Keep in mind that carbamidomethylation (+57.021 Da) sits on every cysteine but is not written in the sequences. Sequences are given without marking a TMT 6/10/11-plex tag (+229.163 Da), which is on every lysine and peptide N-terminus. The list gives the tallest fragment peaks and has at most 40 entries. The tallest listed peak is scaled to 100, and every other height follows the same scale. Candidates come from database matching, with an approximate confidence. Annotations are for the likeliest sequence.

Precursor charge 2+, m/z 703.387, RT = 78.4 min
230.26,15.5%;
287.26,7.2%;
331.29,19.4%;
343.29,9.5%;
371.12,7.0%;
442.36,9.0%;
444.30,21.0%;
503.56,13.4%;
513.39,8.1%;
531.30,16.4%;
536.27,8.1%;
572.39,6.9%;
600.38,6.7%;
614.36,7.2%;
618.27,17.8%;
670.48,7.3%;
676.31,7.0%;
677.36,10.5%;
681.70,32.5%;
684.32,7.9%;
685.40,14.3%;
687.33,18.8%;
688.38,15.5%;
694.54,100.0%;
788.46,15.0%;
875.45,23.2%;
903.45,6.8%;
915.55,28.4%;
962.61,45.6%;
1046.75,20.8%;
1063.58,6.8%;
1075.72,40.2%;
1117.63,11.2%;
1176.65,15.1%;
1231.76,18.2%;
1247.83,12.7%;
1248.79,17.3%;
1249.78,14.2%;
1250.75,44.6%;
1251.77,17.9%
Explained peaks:
788.46  y7
875.45  y8 +S
962.61  y9 +S
1075.72  y10 +L
331.29  b1 +T
444.30  b2 +L
531.30  b3 +S
618.27  b4 +S
915.55  b7 +SPL
1046.75  b8 +M
1117.63  b9 +A
1231.76  b10 +N
343.29  y3-NH3
684.32  y6-NH3
513.39  b3-H2O
600.38  b4-H2O
687.33  b5-H2O
503.56  a3
677.36  a5
694.54  parent-H2O++
Candidate: TLSSSPLMANR (prob. 99%)
Elemental formula: C56[13C]4H105N16[15N]O19S
Calculated monoisotopic mass: 1404.7598 Da
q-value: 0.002
Protein: COP9 signalosome complex subunit 5 (PAPYR_10535, A0ABQ8U5U2)
Neutral mass: 1404.759 Da
Order taken from the database: S5-L7

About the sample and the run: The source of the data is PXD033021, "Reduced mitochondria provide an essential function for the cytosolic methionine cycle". Sample source (organism): Paratrimastix pyriformis. The digestion used trypsin. Fragmentation: CID; instrument: Orbitrap Fusion. Fragment masses are of low resolution, good to about 0.5 m/z.